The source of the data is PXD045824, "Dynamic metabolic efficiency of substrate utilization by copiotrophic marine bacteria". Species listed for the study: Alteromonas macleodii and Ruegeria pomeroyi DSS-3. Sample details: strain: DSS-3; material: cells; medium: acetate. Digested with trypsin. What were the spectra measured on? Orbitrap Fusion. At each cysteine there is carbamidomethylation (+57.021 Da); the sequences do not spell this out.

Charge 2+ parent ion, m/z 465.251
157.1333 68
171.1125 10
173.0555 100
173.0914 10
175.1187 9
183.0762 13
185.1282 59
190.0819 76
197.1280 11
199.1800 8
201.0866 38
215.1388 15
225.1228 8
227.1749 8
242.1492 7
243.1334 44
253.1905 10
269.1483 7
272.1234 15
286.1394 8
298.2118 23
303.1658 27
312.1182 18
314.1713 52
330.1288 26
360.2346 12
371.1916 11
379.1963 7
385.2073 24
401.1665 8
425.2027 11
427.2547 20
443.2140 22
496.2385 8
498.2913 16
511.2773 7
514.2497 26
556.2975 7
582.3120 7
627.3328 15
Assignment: ALIEAELGN [confident, 99%]
Mods: none
Source protein: Thiol:disulfide interchange protein, DsbA family (SPO3446, Q5LMW6)
Position in protein: 214-222
Taxon: Ruegeria pomeroyi
Precursor neutral mass: 928.487 Da
Residues whose order the peaks leave open: A1-L2, G8-N9
Ions assigned: a2 (157.1333), int. LG (171.1125), y2-NH3 (173.0555), int. EA-CO (173.0914), int. EA-H2O (183.0762), b2 (185.1282), y2 (190.0819), int. LI-CO (199.1800), int. EA (201.0866), int. IE-CO (215.1388), int. IE-H2O (225.1228), int. LI (227.1749), int. IE (243.1334), y3-NH3 (286.1394), b3 (298.2118), y3 (303.1658), int. EAE-H2O (312.1182), int. IEA (314.1713), int. EAE (330.1288), int. AELG (371.1916), b4 (427.2547), int. IEAE (443.2140), b5 (498.2913), b6 (627.3328)